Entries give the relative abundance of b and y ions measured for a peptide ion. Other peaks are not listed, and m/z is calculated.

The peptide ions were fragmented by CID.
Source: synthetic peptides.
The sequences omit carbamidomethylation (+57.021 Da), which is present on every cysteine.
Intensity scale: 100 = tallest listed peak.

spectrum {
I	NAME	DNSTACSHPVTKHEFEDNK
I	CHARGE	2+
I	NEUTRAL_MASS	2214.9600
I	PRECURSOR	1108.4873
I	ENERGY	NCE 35
376.183 -- 3 <y3> | 489.194 -- 2 <b5> | 505.225 -- 1 <y4> | 649.225 -- 1 <b6> | 652.294 -- 14 <y5> |
718.323 -- 2 <b13(2+)> | 736.257 -- 1 <b7> | 781.336 -- 7 <y6> | 782.844 -- 3 <b14(2+)> | 856.378 -- 11 <b15(2+)> |
864.394 -- 5 <y14(2+)> | 873.316 -- 27 <b8> | 899.912 -- 14 <y15(2+)> | 918.395 -- 24 <y7> | 950.436 -- 6 <y16(2+)> |
970.368 -- 18 <b9> | 978.413 -- 64 <b17(2+)> | 993.952 -- 10 <y17(2+)> | 1035.435 -- 38 <b18(2+)> | 1046.490 -- 16 <y8> |
1050.974 -- 100 <y18(2+)> | 1069.437 -- 16 <b10> | 1147.538 -- 16 <y9> | 1170.484 -- 10 <b11> | 1246.606 -- 4 <y10> |
1298.579 -- 29 <b12> | 1343.659 -- 71 <y11> | 1480.718 -- 4 <y12> | 1564.681 -- 11 <b14> | 1567.750 -- 5 <y13> |
1711.749 -- 4 <b15> | 1727.781 -- 3 <y14> | 1840.792 -- 8 <b16> | 1955.819 -- 13 <b17>
}

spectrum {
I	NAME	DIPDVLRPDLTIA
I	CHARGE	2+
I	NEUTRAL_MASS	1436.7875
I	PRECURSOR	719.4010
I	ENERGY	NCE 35
540.266 -- 5 <b5> | 567.811 -- 1 <b10(2+)> | 605.346 -- 100 <y11(2+)> | 618.335 -- 18 <b11(2+)> | 629.350 -- 22 <y6> |
653.350 -- 7 <b6> | 661.888 -- 2 <y12(2+)> | 674.877 -- 43 <b12(2+)> | 785.452 -- 9 <y7> | 809.452 -- 27 <b7> |
898.536 -- 6 <y8> | 906.504 -- 2 <b8> | 997.604 -- 1 <y9> | 1134.615 -- 5 <b10> | 1209.684 -- 4 <y11> |
1235.663 -- 9 <b11>
}

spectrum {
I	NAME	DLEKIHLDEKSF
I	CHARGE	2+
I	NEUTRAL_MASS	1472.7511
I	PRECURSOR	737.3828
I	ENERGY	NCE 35
229.118 -- 6 <b2> | 253.118 -- 3 <y2> | 358.161 -- 11 <b3> | 368.703 -- 2 <b6(2+)> | 381.213 -- 10 <y3> |
438.217 -- 1 <y7(2+)> | 482.759 -- 4 <b8(2+)> | 486.256 -- 16 <b4> | 494.759 -- 3 <y8(2+)> | 510.256 -- 32 <y4> |
547.280 -- 12 <b9(2+)> | 558.806 -- 12 <y9(2+)> | 599.340 -- 38 <b5> | 611.327 -- 100 <b10(2+)> | 623.327 -- 38 <y10(2+)> |
625.283 -- 24 <y5> | 654.843 -- 70 <b11(2+)> | 679.869 -- 40 <y11(2+)> | 849.483 -- 40 <b7> | 875.426 -- 57 <y7> |
964.510 -- 72 <b8> | 988.510 -- 27 <y8> | 1093.552 -- 41 <b9> | 1116.605 -- 11 <y9> | 1221.647 -- 11 <b10> |
1245.647 -- 6 <y10>
}

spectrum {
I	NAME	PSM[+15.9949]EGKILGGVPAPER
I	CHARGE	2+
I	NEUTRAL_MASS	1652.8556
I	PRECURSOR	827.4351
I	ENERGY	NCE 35
401.214 -- 12 <y3> | 461.170 -- 8 <b4> | 569.304 -- 100 <y5> | 597.354 -- 4 <y12(2+)> | 646.286 -- 21 <b6> |
668.373 -- 12 <y6> | 725.394 -- 21 <y7> | 735.393 -- 21 <y14(2+)> | 740.379 -- 8 <b15(2+)> | 759.371 -- 21 <b7> |
778.909 -- 21 <y15(2+)> | 782.416 -- 100 <y8> | 872.455 -- 33 <b8> | 895.500 -- 75 <y9> | 929.476 -- 12 <b9> |
986.498 -- 4 <b10> | 1008.584 -- 62 <y10> | 1085.566 -- 54 <b11> | 1136.679 -- 8 <y11> | 1193.700 -- 29 <y12> |
1253.656 -- 8 <b13> | 1322.743 -- 8 <y13> | 1479.751 -- 8 <b15>
}

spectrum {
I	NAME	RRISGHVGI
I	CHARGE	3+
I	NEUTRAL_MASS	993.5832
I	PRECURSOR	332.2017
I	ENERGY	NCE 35
132.102 -- 9 <y1> | 157.108 -- 1 <b2(2+)> | 189.123 -- 17 <y2> | 285.156 -- 1 <y6(2+)> | 285.677 -- 2 <b5(2+)> |
288.192 -- 67 <y3> | 354.207 -- 83 <b6(2+)> | 403.741 -- 55 <b7(2+)> | 432.252 -- 100 <b8(2+)>
}

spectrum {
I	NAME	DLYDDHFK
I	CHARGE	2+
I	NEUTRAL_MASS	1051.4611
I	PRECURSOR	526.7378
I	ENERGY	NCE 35
229.118 -- 22 <b2> | 294.181 -- 8 <y2> | 331.151 -- 3 <y5(2+)> | 380.151 -- 2 <b6(2+)> | 392.182 -- 3 <b3> |
412.682 -- 47 <y6(2+)> | 431.240 -- 5 <y3> | 453.685 -- 1 <b7(2+)> | 469.224 -- 30 <y7(2+)> | 507.209 -- 4 <b4> |
546.267 -- 13 <y4> | 622.235 -- 2 <b5> | 661.294 -- 39 <y5> | 759.294 -- 8 <b6> | 824.357 -- 100 <y6> |
906.363 -- 7 <b7>
}

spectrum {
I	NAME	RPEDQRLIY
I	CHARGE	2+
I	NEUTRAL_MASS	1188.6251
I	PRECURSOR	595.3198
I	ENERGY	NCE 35
254.161 -- 7 <b2> | 383.204 -- 11 <b3> | 391.699 -- 15 <b6(2+)> | 448.241 -- 13 <b7(2+)> | 498.231 -- 100 <b4> |
504.783 -- 19 <b8(2+)> | 517.269 -- 3 <y8(2+)> | 564.350 -- 2 <y4> | 626.289 -- 2 <b5> | 692.409 -- 95 <y5> |
807.436 -- 8 <y6> | 936.479 -- 5 <y7> | 1033.531 -- 10 <y8>
}

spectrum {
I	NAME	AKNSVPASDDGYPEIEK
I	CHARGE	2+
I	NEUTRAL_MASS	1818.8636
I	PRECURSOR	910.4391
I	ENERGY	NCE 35
500.283 -- 13 <b5> | 615.335 -- 9 <y5> | 660.801 -- 1 <y12(2+)> | 835.420 -- 10 <y7> | 870.432 -- 5 <b9> |
874.921 -- 1 <y16(2+)> | 950.447 -- 7 <y8> | 985.458 -- 6 <b10> | 1065.474 -- 2 <y9> | 1152.505 -- 3 <y10> |
1205.543 -- 7 <b12> | 1223.543 -- 2 <y11> | 1302.596 -- 4 <b13> | 1320.595 -- 100 <y12> | 1419.664 -- 3 <y13> |
1431.639 -- 2 <b14> | 1506.696 -- 2 <y14> | 1544.723 -- 2 <b15> | 1620.739 -- 3 <y15> | 1673.765 -- 1 <b16>
}